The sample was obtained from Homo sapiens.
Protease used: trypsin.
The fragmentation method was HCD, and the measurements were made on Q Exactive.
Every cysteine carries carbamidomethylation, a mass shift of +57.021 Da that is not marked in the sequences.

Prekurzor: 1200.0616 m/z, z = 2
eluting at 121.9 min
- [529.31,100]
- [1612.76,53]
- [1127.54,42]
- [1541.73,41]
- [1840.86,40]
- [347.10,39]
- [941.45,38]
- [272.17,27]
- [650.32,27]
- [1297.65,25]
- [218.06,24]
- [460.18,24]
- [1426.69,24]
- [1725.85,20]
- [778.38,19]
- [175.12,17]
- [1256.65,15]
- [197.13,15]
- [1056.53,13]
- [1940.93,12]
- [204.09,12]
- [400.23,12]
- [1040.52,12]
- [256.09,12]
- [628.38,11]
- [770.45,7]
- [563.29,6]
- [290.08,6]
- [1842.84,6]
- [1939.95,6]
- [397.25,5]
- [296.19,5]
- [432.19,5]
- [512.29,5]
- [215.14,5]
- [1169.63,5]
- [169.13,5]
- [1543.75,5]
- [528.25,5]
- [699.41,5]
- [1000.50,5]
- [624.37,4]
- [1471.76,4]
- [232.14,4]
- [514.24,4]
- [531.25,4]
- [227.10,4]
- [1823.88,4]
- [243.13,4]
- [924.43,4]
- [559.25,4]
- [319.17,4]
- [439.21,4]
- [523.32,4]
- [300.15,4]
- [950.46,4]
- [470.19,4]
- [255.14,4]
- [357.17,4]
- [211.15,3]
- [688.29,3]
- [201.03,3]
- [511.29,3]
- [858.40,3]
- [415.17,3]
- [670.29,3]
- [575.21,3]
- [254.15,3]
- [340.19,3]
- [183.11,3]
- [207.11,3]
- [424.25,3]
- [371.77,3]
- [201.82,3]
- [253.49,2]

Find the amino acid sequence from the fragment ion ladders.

Charge 2+ and m/z 1200.0616 put the neutral mass of the precursor at 2398.109 Da.

y fragments, read from the C-terminus, starting with one water and one proton (19.018):
y1 175.12: +156.10 = R
y2 272.17: +97.05 = P
y3 400.23: +128.06 = Q
y4 563.29: +163.06 = Y
y5 650.32: +87.03 = S
y6 778.38: +128.06 = Q
y7 941.45: +163.07 = Y
y8 1040.52: +99.07 = V
y9 1127.54: +87.02 = S
y11 1297.65: +170.11 = a gap consistent with A + V, or G + L/I
y12 1426.69: +129.04 = E
y13 1541.73: +115.04 = D
y14 1612.76: +71.03 = A
y15 1725.85: +113.09 = L/I
y16 1840.86: +115.01 = D
Whole peptide (MH+) minus the last y ion: 558.26 = a gap, left open

b-ion series, N-terminus onward, starting at 1.007 (a proton):
b2 218.06: +217.05 = a gap consistent with C(+57.02) + G
b3 347.10: +129.04 = E
b4 460.18: +113.08 = L/I
b5 559.25: +99.07 = V
b? 858.40: +299.15 = a gap consistent with L/I + W

These singly charged ions give only part of the sequence: <217.05>ELVDLADE<170.11>SVYQSYQPR. I and L are not distinguished.

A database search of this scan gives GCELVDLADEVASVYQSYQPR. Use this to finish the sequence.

Gap 217.05 -> GC(cam) (217.052)
Gap 170.11 -> VA (170.106)
Its calculated mass is 2398.111 Da, and the precursor gives 2398.109.

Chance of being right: 99%
Annotated peaks:
175.12,y1
215.14,internal EL-CO
218.06,b2
243.13,internal EL
255.14,y2-NH3
272.17,y2
290.08,internal CE
300.15,internal DLA
347.10,b3
400.23,y3
432.19,a4
460.18,b4
559.25,b5
563.29,y4
650.32,y5
778.38,y6
858.40,b8
924.43,y7-NH3
941.45,y7
1040.52,y8
1127.54,y9
1297.65,y11
1426.69,y12
1541.73,y13
1612.76,y14
1725.85,y15
1840.86,y16
1939.95,y17